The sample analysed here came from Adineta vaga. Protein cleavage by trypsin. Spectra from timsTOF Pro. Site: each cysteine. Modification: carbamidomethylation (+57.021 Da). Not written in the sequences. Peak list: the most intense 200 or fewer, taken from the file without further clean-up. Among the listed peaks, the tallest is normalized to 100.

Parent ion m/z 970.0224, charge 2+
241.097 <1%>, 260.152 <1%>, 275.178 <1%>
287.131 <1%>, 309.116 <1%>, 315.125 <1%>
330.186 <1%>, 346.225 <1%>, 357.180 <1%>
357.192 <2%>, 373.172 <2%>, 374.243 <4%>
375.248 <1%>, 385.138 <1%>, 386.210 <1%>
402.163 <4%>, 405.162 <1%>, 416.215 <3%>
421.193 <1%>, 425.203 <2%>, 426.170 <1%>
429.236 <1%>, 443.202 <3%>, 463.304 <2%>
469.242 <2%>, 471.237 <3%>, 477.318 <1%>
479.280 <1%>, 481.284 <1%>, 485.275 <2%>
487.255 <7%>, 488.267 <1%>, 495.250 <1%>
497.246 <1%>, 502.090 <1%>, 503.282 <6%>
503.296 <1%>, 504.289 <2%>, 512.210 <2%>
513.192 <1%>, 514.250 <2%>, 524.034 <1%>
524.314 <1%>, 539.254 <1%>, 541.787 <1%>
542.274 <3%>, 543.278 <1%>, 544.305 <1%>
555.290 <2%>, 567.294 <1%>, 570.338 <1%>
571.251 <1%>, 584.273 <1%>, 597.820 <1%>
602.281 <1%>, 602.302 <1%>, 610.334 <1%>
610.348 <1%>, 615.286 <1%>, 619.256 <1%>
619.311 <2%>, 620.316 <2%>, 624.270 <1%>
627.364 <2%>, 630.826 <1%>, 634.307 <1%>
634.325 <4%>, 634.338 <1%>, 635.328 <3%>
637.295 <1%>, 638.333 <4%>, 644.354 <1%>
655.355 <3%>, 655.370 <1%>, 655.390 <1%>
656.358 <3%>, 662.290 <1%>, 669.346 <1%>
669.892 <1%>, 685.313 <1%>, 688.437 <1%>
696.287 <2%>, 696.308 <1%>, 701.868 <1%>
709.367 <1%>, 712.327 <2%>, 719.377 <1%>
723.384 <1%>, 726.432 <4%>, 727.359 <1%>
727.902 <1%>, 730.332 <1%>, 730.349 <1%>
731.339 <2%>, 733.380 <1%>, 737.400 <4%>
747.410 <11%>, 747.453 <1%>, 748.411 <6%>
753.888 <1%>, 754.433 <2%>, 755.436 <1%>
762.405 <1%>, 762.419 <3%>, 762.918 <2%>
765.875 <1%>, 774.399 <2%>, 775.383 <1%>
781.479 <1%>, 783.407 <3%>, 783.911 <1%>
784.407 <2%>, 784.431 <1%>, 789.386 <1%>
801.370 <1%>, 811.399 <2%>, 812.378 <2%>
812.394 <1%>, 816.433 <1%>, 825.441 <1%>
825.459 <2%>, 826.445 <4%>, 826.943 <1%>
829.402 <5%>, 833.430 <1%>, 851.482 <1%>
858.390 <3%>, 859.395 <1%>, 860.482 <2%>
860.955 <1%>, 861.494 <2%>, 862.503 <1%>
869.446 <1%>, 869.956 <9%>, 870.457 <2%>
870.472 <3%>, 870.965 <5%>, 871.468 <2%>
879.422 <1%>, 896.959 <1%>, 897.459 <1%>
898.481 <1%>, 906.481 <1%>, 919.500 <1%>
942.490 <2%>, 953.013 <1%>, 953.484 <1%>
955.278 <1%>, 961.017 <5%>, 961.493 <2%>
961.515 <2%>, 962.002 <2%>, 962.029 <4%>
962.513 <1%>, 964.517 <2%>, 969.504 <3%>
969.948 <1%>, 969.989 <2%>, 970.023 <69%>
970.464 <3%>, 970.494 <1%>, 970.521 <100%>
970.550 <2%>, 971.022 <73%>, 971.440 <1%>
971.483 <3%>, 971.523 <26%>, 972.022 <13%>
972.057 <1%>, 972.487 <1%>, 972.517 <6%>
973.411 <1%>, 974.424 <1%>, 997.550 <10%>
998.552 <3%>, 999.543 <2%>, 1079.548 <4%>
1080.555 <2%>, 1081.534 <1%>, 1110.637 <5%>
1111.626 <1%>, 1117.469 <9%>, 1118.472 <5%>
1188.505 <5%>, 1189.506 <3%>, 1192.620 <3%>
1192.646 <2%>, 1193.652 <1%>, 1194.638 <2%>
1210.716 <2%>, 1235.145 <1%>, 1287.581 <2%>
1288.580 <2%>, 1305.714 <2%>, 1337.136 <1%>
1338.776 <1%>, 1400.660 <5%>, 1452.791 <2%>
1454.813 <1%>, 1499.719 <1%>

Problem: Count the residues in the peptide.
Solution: 17 residues long.

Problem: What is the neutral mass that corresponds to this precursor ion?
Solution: Taking the proton mass 1.00728 off the m/z and then multiplying by 2 gives 1938.030 Da.

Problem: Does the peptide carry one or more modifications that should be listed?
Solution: None.

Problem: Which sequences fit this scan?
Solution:
#1 SLSQADQVIHILMEVQK, 0.99

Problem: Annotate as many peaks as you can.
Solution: 374.24 [y3 +VQK]; 503.28 [y4 +E]; 634.33 [y5 +M]; 747.41 [y6 +L]; 860.48 [y7 +I]; 997.55 [y8 +H]; 1110.64 [y9 +I]; 1452.79 [y12 +DQV]; 762.42 [y13 2+ +A]; 826.45 [y14 2+ +Q]; 869.96 [y15 2+ +S]; 416.22 [b4]; 487.26 [b5 +A]; 602.28 [b6 +D]; 730.35 [b7 +Q]; 829.40 [b8 +V]; 942.49 [b9 +I]; 1079.55 [b10 +H]; 1192.62 [b11 +I]; 1305.71 [b12 +L]; 783.41 [b14 2+ +ME]; 896.96 [b16 2+ +VQ]; 485.28 [y4-H2O]; 860.96 [y15-H2O 2+]; 469.24 [b5-H2O]; 584.27 [b6-H2O]; 712.33 [b7-H2O]; 811.40 [b8-H2O]; 812.38 [b8-NH3]; 644.35 [b12-H2O 2+]; 774.40 [b14-H2O 2+]; 961.02 [precursor-H2O 2+]; 961.49 [precursor-NH3 2+]; 970.02 [precursor 2+]; 357.18 [internal EVQ]; 402.16 [internal SQAD]; 463.30 [internal VIHI]; 477.32 [internal IHIL]; 375.25 [y3 M+1]; 504.29 [y4 M+1]; 635.33 [y5 M+1]; 748.41 [y6 M+1]; 762.92 [y13 2+ M+1]; 783.91 [b14 2+ M+1]; 784.41 [b14 2+ M+2]; 826.94 [y14 2+ M+1]; 870.46 [y15 2+ M+1]; 897.46 [b16 2+ M+1]; 961.52 [precursor-H2O 2+ M+1]; 962.00 [precursor-NH3 2+ M+1]; 970.52 [precursor 2+ M+1]; 971.02 [precursor 2+ M+2]; 971.52 [precursor 2+ M+3]; 998.55 [y8 M+1]; 1080.56 [b10 M+1]